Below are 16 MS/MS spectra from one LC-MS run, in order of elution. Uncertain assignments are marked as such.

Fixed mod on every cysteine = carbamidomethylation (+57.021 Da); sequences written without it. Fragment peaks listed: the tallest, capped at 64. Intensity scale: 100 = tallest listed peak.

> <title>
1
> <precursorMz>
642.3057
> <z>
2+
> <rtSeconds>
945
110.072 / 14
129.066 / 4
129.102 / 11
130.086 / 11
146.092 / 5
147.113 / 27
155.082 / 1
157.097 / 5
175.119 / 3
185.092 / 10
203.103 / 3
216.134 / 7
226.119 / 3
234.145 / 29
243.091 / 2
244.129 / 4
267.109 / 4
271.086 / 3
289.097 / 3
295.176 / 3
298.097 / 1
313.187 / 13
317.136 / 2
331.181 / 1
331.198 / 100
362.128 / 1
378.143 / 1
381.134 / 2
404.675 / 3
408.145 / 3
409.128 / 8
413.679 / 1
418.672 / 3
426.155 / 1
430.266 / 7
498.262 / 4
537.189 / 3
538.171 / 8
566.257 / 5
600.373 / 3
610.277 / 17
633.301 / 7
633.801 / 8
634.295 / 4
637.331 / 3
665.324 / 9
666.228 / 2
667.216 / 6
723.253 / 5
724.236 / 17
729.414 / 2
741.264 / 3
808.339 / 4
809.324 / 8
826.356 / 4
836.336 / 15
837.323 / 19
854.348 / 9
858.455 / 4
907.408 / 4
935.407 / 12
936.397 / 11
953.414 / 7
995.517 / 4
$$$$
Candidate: QCHEEGLVPSK
Confidence: 0.99
Bond coverage: 9 of 10
Protein: Laminin subunit beta-2 (LAMB2, P55268)
Protein's organism: Homo sapiens
Matched peaks: 110.07 imm(H); 129.10 y(1)-H2O; 130.09 y(1)-NH3; 147.11 y(1); 157.10 internal-PS-CO; 185.09 internal-PS; 216.13 y(2)-H2O; 234.15 y(2); 267.11 internal-HE; 271.09 b(2)-H2O; 289.10 b(2); 298.10 internal-CH; 313.19 y(3)-H2O; 331.20 y(3); 362.13 b(6)-H2O++; 408.15 b(3)-H2O; 409.13 b(3)-NH3; 418.67 b(7)-H2O++; 426.16 b(3); 430.27 y(4); 498.26 y(9)++; 537.19 b(4)-H2O; 538.17 b(4)-NH3; 600.37 y(6); 633.30 precursor-H2O++; 633.80 precursor-H2O++ iso1; 666.23 b(5)-H2O; 667.22 b(5)-NH3; 723.25 b(6)-H2O; 724.24 b(6)-NH3; 729.41 y(7); 741.26 b(6); 826.36 a(7); 836.34 b(7)-H2O; 837.32 b(7)-NH3; 854.35 b(7); 858.46 y(8); 935.41 b(8)-H2O; 936.40 b(8)-NH3; 953.41 b(8); 995.52 y(9)

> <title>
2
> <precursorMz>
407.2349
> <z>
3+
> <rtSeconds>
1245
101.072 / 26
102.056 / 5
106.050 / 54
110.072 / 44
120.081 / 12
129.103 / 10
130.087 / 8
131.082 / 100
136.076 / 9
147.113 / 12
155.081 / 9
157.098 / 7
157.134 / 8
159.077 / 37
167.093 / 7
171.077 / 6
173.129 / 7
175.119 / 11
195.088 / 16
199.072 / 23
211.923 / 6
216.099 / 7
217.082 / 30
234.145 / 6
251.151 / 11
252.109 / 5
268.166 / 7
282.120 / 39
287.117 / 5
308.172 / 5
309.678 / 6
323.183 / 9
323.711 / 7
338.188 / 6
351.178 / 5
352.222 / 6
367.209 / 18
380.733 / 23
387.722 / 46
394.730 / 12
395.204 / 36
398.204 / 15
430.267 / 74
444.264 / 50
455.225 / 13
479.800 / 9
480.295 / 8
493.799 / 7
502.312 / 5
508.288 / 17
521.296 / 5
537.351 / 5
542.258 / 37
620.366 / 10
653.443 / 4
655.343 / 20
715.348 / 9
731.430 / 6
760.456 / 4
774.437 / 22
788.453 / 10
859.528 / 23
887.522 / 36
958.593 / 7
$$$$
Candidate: VGGHLRPGIVQS
Confidence: 0.99
Bond coverage: 7 of 11
Protein: Basement membrane-specific heparan sulfate proteoglycan core protein (HSPG2, P98160)
Protein's organism: Homo sapiens
Matched peaks: 101.07 imm(Q); 106.05 y(1); 110.07 imm(H); 129.10 a(2); 157.10 b(2); 216.10 y(2)-H2O; 217.08 y(2)-NH3; 252.11 internal-GGH; 268.17 internal-PGI; 308.17 internal-GHL; 323.18 a(4); 351.18 b(4); 387.72 b(8)++; 444.26 b(9)++; 493.80 b(10)++; 620.37 b(6); 774.44 b(8); 859.53 a(9); 887.52 b(9)

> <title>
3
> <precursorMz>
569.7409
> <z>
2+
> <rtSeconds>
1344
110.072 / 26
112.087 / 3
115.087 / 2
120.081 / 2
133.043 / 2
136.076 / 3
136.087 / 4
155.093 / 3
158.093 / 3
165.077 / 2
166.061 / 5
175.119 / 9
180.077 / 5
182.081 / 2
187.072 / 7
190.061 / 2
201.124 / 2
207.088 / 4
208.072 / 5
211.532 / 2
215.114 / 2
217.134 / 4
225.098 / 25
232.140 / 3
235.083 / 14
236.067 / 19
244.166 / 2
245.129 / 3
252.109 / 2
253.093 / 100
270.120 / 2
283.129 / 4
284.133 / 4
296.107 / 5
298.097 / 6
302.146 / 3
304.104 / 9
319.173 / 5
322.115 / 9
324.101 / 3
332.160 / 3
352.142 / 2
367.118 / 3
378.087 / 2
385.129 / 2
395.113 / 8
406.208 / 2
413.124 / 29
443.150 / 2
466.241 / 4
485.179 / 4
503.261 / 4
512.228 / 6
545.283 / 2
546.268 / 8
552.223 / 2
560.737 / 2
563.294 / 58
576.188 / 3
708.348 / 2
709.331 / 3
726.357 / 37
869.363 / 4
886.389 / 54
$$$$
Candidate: DHCYPFSGR
Confidence: 0.99
Bond coverage: 8 of 8
Protein: Tubulointerstitial nephritis antigen-like (TINAGL1, Q9GZM7)
Protein's organism: Homo sapiens
Matched peaks: 110.07 imm(H); 112.09 imm(R-NH3); 120.08 imm(F); 133.04 imm(C(cam)); 136.08 imm(Y); 158.09 y(1)-NH3; 175.12 y(1); 215.11 y(2)-NH3; 217.13 internal-PF-CO; 225.10 a(2); 232.14 y(2); 235.08 b(2)-H2O; 245.13 internal-PF; 253.09 b(2); 296.11 internal-CY-CO; 298.10 internal-HC; 302.15 y(3)-NH3; 319.17 y(3); 324.10 internal-CY; 332.16 internal-PFS; 385.13 a(3); 395.11 b(3)-H2O; 413.12 b(3); 466.24 y(4); 512.23 y(8)++; 545.28 y(5)-H2O; 546.27 y(5)-NH3; 560.74 precursor-H2O++; 563.29 y(5); 576.19 b(4); 708.35 y(6)-H2O; 709.33 y(6)-NH3; 726.36 y(6); 869.36 y(7)-NH3; 886.39 y(7)

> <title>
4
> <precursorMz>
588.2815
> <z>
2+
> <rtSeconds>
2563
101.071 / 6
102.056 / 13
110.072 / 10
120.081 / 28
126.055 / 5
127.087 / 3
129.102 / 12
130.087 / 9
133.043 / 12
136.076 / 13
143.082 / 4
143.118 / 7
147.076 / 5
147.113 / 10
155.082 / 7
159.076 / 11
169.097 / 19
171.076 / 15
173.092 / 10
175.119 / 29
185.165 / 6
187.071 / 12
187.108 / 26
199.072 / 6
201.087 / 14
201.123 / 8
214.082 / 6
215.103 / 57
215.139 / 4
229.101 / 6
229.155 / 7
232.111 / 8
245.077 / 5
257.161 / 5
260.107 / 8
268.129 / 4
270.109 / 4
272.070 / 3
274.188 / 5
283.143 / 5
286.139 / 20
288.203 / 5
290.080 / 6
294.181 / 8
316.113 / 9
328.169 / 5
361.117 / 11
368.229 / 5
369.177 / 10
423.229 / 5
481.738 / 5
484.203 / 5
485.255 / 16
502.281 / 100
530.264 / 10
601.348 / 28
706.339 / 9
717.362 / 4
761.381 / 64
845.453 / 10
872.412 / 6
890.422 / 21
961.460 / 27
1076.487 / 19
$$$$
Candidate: VDAECVPMVR
Confidence: 0.99
Bond coverage: 8 of 9
Protein: Galectin-3-binding protein (LGALS3BP, Q08380)
Protein's organism: Homo sapiens
Matched peaks: 102.06 imm(E); 133.04 imm(C(cam)); 159.08 internal-DA-CO; 173.09 internal-AE-CO; 175.12 y(1); 187.07 internal-DA; 187.11 a(2); 201.09 internal-AE; 215.10 b(2); 229.10 internal-PM; 232.11 internal-CV-CO; 257.16 y(2)-NH3; 260.11 internal-CV; 268.13 b(3)-H2O; 272.07 internal-EC-H2O; 274.19 y(2); 286.14 b(3); 290.08 internal-EC; 316.11 internal-DAE; 328.17 internal-VPM; 361.12 internal-AEC; 485.26 y(4)-NH3; 502.28 y(4); 601.35 y(5); 761.38 y(6); 872.41 y(7)-H2O; 890.42 y(7); 961.46 y(8); 1076.49 y(9)

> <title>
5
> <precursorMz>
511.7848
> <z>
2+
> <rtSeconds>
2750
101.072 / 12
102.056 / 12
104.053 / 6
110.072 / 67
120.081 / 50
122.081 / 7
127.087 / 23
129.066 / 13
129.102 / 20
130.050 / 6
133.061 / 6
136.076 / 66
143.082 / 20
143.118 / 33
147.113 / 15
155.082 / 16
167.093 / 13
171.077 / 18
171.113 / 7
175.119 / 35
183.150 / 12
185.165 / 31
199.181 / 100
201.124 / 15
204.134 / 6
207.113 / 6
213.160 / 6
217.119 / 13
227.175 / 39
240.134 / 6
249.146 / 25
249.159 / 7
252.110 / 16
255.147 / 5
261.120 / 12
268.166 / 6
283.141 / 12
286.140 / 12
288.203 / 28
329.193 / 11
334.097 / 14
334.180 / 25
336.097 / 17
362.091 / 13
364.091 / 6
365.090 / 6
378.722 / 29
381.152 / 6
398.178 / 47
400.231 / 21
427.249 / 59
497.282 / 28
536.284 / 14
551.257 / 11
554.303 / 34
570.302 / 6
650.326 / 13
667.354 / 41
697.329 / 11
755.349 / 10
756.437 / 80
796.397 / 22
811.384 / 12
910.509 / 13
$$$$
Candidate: LLVDAIHNQ
Confidence: 0.65
Matched peaks: 101.07 imm(Q); 110.07 imm(H); 129.07 y(1)-H2O; 130.05 y(1)-NH3; 199.18 a(2); 227.18 b(2); 261.12 y(2); 283.14 y(5)-NH3++; 286.14 internal-VDA; 381.15 y(3)-NH3; 398.18 y(3); 697.33 y(6); 796.40 y(7)

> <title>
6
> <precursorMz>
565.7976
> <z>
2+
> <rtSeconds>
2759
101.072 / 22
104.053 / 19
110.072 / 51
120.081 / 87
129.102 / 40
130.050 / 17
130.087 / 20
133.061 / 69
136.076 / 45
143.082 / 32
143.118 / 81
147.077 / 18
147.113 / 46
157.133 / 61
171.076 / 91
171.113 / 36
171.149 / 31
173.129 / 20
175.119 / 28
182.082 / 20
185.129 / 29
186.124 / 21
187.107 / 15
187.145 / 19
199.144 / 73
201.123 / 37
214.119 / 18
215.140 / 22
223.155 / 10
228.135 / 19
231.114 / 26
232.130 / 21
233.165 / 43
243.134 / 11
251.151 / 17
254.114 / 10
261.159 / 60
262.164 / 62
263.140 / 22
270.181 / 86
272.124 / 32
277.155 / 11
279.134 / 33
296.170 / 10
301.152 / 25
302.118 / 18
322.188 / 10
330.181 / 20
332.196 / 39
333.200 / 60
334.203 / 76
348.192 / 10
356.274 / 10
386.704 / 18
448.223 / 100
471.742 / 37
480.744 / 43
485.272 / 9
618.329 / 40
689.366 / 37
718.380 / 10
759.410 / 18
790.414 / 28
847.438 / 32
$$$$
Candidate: GLP[Oxidation]GTAGLP[Oxidation]GMK
Confidence: 0.80
Not ruled out: GLP[Oxidation]GTAGLPGM[Oxidation]K (confidence 0.05)
Protein: Collagen alpha-1(I) chain (COL1A1, P02452)
Protein's organism: Homo sapiens
Matched peaks (best match): 104.05 imm(M); 129.10 y(1)-H2O; 130.09 y(1)-NH3; 143.12 a(2); 147.11 y(1); 171.11 b(2); 254.11 internal-P[Oxidation]GT-H2O; 272.12 internal-P[Oxidation]GT; 301.15 y(6)-NH3++; 302.12 internal-P[Oxidation]GM; 386.70 y(8)-H2O++; 448.22 y(4); 471.74 y(10)-H2O++; 480.74 y(10)++; 618.33 y(6); 689.37 y(7); 790.41 y(8); 847.44 y(9)

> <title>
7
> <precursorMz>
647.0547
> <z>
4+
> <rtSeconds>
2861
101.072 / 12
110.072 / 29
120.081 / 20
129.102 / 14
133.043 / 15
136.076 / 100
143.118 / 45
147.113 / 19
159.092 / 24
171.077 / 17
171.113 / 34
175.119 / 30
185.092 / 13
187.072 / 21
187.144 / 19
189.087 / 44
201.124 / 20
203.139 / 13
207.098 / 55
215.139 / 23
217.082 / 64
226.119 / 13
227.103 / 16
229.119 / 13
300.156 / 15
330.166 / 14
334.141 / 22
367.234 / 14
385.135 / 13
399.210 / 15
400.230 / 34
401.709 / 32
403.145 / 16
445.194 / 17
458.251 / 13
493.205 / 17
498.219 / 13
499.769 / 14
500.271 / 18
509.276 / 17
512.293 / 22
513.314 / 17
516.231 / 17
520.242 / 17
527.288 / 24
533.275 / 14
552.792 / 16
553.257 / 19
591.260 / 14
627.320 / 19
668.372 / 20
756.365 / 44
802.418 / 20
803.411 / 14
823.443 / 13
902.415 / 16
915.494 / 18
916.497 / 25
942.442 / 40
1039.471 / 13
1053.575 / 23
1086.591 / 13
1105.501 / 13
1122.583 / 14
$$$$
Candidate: VDQRPINYCETGLHNCDIPQR
Confidence: 0.90
Bond coverage: 6 of 20
Protein: Nidogen-1 (NID1, P14543)
Protein's organism: Homo sapiens
Matched peaks: 101.07 imm(Q); 110.07 imm(H); 133.04 imm(C(cam)); 136.08 imm(Y); 175.12 y(1); 400.23 y(3); 513.31 y(4); 520.24 y(8)++; 823.44 b(7); 902.42 y(7); 1039.47 y(8)

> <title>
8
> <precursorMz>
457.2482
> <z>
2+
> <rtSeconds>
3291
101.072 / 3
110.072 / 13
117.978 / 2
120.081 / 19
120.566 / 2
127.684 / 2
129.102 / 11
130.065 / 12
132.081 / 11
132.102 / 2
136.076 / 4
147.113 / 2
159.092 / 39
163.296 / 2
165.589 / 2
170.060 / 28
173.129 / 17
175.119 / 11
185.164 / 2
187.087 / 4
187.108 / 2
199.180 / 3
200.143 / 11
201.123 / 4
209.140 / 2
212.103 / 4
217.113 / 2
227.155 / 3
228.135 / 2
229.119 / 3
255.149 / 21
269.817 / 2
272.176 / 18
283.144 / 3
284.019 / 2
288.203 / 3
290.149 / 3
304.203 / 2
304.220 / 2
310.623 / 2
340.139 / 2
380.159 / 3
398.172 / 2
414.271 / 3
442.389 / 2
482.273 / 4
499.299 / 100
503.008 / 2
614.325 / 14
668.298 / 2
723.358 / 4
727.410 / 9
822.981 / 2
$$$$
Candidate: WLDPNLR
Confidence: 0.99
Bond coverage: 5 of 6
Protein: Phosphatidylserine synthase 1 (PTDSS1, P48651)
Protein's organism: Homo sapiens
Matched peaks: 159.09 imm(W); 175.12 y(1); 201.12 internal-LD-CO; 212.10 internal-PN; 228.14 internal-NL; 229.12 internal-LD; 272.18 a(2); 288.20 y(2); 482.27 y(4)-NH3; 499.30 y(4); 614.33 y(5); 727.41 y(6)

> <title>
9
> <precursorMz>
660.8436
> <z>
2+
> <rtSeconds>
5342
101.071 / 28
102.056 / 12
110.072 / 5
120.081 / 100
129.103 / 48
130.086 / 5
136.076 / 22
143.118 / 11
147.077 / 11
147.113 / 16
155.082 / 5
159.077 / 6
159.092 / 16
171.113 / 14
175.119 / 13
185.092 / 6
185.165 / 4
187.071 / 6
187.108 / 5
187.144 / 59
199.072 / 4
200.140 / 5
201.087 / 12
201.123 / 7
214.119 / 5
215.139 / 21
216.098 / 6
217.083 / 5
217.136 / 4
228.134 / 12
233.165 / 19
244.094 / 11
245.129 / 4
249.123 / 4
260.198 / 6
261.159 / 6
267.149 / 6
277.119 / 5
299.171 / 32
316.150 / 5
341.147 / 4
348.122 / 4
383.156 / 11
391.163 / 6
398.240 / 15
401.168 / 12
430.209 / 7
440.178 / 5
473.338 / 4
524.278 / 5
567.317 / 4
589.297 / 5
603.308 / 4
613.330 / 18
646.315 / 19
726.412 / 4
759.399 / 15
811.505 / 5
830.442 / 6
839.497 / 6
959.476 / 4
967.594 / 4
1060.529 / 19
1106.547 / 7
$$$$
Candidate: TLFENINDNIK
Confidence: 0.90
Bond coverage: 6 of 10
Protein: Armadillo repeat-containing X-linked protein 1 (ARMCX1, Q9P291)
Protein's organism: Homo sapiens
Matched peaks: 102.06 imm(E); 120.08 imm(F); 129.10 y(1)-H2O; 130.09 y(1)-NH3; 147.11 y(1); 187.14 a(2); 215.14 b(2); 260.20 y(2); 391.16 internal-FEN; 603.31 y(5); 830.44 y(7); 959.48 y(8); 1106.55 y(9)

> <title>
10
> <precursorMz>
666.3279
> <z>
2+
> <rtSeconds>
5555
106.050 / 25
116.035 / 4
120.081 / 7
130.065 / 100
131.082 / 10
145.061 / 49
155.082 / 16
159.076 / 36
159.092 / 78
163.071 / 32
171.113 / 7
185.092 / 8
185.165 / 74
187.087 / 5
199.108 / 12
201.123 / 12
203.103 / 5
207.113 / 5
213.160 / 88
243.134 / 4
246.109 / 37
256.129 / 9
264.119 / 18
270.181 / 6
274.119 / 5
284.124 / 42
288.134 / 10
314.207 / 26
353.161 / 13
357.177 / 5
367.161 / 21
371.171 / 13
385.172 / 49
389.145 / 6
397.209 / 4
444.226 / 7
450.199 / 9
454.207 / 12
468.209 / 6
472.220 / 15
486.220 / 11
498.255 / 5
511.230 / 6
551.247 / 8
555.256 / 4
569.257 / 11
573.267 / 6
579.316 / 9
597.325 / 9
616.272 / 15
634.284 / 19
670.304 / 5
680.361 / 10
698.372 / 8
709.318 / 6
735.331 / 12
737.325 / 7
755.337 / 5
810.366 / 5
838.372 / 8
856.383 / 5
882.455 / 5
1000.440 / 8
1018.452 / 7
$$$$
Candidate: LVTPGETPSWTGS
Confidence: 0.99
Bond coverage: 8 of 12
Protein: Laminin subunit beta-2 (LAMB2, P55268)
Protein's organism: Homo sapiens
Matched peaks: 106.05 y(1); 131.08 internal-TG-CO; 145.06 y(2)-H2O; 155.08 internal-PG; 159.08 internal-TG; 159.09 imm(W); 163.07 y(2); 171.11 internal-TP-CO; 185.09 internal-PS; 185.17 a(2); 199.11 internal-TP; 201.12 internal-VT; 213.16 b(2); 246.11 y(3)-H2O; 256.13 internal-TPG; 264.12 y(3); 274.12 internal-SW; 284.12 internal-PGE; 288.13 internal-WT; 314.21 b(3); 353.16 internal-PSW-H2O; 371.17 internal-PSW; 385.17 internal-TPGE; 450.20 y(4); 472.22 internal-TPSW; 569.26 internal-PGETPS; 579.32 b(6)-H2O; 597.33 b(6); 616.27 y(6)-H2O; 634.28 y(6); 680.36 b(7)-H2O; 698.37 b(7); 735.33 y(7); 882.46 b(9); 1000.44 y(10)-H2O; 1018.45 y(10)

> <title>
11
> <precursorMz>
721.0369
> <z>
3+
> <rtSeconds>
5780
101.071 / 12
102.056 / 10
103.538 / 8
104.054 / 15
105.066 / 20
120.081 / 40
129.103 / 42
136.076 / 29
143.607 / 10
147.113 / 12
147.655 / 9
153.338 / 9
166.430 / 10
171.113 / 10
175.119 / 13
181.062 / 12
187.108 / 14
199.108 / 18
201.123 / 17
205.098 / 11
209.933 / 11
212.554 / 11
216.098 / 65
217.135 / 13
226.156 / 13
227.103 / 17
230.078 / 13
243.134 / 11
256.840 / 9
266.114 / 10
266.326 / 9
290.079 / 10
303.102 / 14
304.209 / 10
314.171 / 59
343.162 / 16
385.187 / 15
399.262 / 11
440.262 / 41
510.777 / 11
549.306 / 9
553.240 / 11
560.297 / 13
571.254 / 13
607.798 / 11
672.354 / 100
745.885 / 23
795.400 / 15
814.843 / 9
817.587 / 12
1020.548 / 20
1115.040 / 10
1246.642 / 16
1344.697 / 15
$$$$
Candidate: SQLDNLFPPEPKPEEPPAR
Confidence: 0.90
Bond coverage: 8 of 18
Protein: Semaphorin-3G (SEMA3G, Q9NS98)
Protein's organism: Homo sapiens
Matched peaks: 101.07 imm(Q); 102.06 imm(E); 120.08 imm(F); 175.12 y(1); 216.10 b(2); 343.16 internal-LDN; 440.26 y(4); 510.78 y(9)++; 549.31 internal-PPEPK; 672.35 y(12)++; 745.89 y(13)++; 795.40 y(7); 1020.55 y(9); 1246.64 y(11)

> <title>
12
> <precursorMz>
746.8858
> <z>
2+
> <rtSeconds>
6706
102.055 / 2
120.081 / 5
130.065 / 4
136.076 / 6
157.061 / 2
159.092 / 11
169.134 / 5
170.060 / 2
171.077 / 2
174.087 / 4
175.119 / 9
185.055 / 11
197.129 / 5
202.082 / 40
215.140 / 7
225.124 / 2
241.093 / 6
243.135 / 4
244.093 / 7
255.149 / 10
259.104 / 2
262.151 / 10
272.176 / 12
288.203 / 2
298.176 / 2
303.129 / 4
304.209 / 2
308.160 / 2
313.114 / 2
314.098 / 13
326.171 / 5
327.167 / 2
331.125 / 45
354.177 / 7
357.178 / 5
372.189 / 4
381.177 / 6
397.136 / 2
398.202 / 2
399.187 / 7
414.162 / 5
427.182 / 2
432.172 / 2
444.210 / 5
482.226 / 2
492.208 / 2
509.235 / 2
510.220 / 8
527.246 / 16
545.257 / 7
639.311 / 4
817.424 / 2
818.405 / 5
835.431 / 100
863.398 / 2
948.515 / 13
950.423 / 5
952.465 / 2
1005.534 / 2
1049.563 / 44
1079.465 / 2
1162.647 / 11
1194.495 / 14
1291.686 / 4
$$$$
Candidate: SNEITIPVTFESR
Confidence: 0.99
Bond coverage: 8 of 12
Protein: Heat shock protein beta-1 (HSPB1, P04792)
Protein's organism: Homo sapiens
Matched peaks: 102.06 imm(E); 120.08 imm(F); 169.13 internal-PV-CO; 174.09 a(2); 175.12 y(1); 185.06 b(2)-NH3; 197.13 internal-PV; 202.08 b(2); 215.14 internal-IT; 225.12 internal-EI-H2O; 243.14 internal-EI; 244.09 internal-NE; 262.15 y(2); 298.18 internal-PVT; 303.13 a(3); 313.11 b(3)-H2O; 314.10 b(3)-NH3; 331.13 b(3); 357.18 internal-NEI; 427.18 b(4)-NH3; 444.21 b(4); 527.25 b(5)-H2O; 545.26 b(5); 639.31 y(5); 817.42 y(7)-H2O; 818.41 y(7)-NH3; 835.43 y(7); 948.52 y(8); 1049.56 y(9); 1162.65 y(10); 1291.69 y(11)

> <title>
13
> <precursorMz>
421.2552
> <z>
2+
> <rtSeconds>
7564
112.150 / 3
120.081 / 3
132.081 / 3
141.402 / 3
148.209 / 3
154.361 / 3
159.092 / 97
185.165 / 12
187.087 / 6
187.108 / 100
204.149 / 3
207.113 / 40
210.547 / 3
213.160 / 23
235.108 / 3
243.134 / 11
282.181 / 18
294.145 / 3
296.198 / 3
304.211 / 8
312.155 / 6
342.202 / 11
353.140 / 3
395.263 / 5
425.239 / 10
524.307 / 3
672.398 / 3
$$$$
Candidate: VLELSIPA
Confidence: 0.30
Matched peaks: 185.17 a(2); 187.11 y(2); 213.16 b(2); 282.18 y(3)-H2O; 342.20 b(3); 524.31 b(5)-H2O

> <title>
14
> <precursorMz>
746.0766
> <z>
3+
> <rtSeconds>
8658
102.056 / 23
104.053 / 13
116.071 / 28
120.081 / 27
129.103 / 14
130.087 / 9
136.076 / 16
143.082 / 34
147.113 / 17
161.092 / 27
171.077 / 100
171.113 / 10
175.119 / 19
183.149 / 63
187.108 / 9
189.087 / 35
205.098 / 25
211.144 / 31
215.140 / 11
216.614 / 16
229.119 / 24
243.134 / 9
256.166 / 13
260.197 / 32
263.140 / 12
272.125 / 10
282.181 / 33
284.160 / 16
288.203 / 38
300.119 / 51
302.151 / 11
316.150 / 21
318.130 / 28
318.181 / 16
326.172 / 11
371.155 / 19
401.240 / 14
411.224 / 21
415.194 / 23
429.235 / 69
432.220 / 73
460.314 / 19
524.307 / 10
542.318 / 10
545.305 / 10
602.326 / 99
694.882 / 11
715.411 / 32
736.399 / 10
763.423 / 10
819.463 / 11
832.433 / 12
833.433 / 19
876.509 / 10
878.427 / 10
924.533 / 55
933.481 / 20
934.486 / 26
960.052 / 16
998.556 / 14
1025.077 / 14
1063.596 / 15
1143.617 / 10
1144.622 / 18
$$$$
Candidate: STQ[Deamidated]APLIIRPDSGNPLDTVLK
Confidence: 0.90
Bond coverage: 7 of 20
Protein: Nicotinamide phosphoribosyltransferase (NAMPT, P43490)
Protein's organism: Homo sapiens
Matched peaks: 129.10 y(1)-H2O; 130.09 y(1)-NH3; 147.11 y(1); 161.09 a(2); 171.08 b(2)-H2O; 189.09 b(2); 260.20 y(2); 282.18 internal-APL; 300.12 b(3)-H2O; 316.15 internal-DTV; 318.13 b(3); 326.17 internal-PLD; 371.16 b(4)-H2O; 411.22 internal-Q[Deamidated]APL; 429.24 internal-LDTV; 460.31 y(4); 819.46 y(15)++; 924.53 y(17)++; 960.05 y(18)++

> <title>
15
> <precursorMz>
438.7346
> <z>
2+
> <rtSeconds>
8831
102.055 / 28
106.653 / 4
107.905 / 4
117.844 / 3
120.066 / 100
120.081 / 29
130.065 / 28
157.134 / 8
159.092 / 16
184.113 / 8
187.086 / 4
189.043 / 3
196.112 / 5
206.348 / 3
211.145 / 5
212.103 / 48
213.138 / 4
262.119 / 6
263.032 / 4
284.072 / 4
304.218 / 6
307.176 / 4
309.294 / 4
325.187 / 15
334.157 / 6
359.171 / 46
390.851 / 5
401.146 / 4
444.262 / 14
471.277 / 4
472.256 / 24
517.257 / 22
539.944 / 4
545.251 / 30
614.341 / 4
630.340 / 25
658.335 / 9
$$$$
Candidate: IPNFWVT
Confidence: 0.95
Bond coverage: 5 of 6
Protein: Protein SET (SET, Q01105)
Protein's organism: Homo sapiens
Matched peaks: 102.06 y(1)-H2O; 120.07 y(1); 120.08 imm(F); 159.09 imm(W); 211.15 b(2); 212.10 internal-PN; 262.12 internal-NF; 307.18 b(3)-H2O; 325.19 b(3); 334.16 internal-FW; 359.17 internal-PNF; 444.26 a(4); 472.26 b(4); 545.25 internal-PNFW; 630.34 a(5); 658.34 b(5)

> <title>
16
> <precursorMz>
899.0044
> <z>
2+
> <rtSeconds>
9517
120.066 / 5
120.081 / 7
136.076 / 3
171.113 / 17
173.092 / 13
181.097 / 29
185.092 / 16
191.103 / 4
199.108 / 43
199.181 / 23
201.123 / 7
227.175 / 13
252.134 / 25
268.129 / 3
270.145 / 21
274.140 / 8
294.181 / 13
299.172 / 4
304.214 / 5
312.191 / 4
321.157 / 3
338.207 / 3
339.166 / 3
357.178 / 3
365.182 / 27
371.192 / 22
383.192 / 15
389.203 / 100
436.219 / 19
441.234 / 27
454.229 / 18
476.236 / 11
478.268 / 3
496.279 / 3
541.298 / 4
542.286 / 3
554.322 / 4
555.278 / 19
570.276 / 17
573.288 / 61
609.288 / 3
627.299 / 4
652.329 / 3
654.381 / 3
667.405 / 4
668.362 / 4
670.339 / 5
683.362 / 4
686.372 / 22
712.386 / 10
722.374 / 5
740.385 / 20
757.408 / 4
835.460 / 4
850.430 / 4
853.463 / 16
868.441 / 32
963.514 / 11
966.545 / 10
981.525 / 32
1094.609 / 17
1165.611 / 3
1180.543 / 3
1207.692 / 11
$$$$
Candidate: DISSIGLKTVIGELPPAS
Confidence: 0.45
Matched peaks: 201.12 a(2); 274.14 y(3); 371.19 y(4); 555.28 b(6)-H2O; 573.29 b(6); 652.33 y(7)-H2O; 668.36 b(7)-H2O; 670.34 y(7); 686.37 b(7); 1094.61 y(11)-NH3; 1207.69 y(12)-NH3

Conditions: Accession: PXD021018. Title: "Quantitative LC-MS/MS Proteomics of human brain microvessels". The analysed material came from Homo sapiens. Conditions of this sample: material: brain microvessels; extract: tryptic peptides (FASP). Proteolytic enzyme: trypsin. Which instrument and fragmentation? Q Exactive HF and HCD.